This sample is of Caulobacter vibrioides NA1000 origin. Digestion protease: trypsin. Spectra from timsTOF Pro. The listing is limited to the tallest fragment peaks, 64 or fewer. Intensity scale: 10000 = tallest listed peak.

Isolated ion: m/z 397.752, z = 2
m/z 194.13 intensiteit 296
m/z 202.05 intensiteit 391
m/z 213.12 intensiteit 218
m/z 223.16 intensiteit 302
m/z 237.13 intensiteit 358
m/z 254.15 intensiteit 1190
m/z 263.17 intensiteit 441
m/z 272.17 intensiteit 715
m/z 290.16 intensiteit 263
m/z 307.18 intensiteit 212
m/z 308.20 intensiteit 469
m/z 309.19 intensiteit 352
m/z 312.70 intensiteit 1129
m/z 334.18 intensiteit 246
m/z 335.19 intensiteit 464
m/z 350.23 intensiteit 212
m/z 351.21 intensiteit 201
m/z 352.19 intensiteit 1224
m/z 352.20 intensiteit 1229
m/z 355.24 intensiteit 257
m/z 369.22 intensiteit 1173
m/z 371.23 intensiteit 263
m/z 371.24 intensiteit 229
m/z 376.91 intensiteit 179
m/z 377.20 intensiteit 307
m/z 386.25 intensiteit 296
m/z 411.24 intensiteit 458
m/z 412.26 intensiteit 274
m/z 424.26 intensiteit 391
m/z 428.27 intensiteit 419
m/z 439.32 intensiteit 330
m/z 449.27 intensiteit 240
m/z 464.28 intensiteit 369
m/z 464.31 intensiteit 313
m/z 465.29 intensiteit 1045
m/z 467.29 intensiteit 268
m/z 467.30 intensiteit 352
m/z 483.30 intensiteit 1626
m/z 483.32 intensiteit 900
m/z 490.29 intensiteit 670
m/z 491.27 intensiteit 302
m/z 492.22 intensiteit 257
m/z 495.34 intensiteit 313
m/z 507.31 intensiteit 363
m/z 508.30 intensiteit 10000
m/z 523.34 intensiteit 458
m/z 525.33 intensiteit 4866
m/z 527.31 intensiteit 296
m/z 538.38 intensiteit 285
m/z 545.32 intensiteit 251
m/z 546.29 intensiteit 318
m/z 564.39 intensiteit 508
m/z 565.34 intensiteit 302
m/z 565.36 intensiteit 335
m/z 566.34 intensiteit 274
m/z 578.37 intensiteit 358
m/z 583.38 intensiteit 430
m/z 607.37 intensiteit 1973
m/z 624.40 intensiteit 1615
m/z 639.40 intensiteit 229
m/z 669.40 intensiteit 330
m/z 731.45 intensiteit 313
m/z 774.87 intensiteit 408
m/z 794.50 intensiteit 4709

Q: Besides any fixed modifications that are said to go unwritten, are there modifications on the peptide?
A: No, none to report.

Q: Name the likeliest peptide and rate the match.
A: GLVPRPR, probability 90%

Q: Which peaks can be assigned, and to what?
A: {"y2": 272.17, "y3": 428.27, "y4": 525.33, "y4++": 263.17, "y5": 624.40, "y5++": 312.70, "b5": 523.34, "y3-NH3": 411.24, "y4-H2O": 507.31, "y4-NH3": 508.30, "y5-NH3": 607.37, "a5": 495.34, "p": 794.50, "int. PRP": 351.21}

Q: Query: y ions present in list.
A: y2, y3, y4 and y5.